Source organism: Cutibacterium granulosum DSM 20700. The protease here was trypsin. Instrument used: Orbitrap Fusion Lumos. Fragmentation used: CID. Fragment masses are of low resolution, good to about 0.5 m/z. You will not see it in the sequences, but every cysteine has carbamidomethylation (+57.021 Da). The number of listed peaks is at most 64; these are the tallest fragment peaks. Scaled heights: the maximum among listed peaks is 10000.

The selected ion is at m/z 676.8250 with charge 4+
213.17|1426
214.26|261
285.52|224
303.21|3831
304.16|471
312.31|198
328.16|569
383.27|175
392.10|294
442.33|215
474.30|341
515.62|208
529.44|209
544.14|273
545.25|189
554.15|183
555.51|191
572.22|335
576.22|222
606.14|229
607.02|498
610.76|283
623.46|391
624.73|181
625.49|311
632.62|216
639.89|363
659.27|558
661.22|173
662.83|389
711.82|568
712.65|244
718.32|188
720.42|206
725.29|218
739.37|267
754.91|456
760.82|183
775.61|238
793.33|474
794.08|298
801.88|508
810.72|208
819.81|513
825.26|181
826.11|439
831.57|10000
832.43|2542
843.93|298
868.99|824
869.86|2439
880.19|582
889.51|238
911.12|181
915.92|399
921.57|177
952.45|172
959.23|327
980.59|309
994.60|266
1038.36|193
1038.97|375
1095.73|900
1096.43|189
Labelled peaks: y22^3 (831.57), y2 (303.21), b2 (213.17), y23^3 (868.99), b3 (328.16), b5 (572.22), y15^2 (843.93), y6 (739.37), y14^2 (775.61), b8 (889.51), y5 (576.22)
Top hit: VLN[Deamidated]DEFGIEHGIMTTVHAYTGDQR, 75%; VLNDEFGIEHGIMTTVHAYTGDQR as its M+1 isotope, 20%
Deamidation and a 13C precursor both add about 1 Da.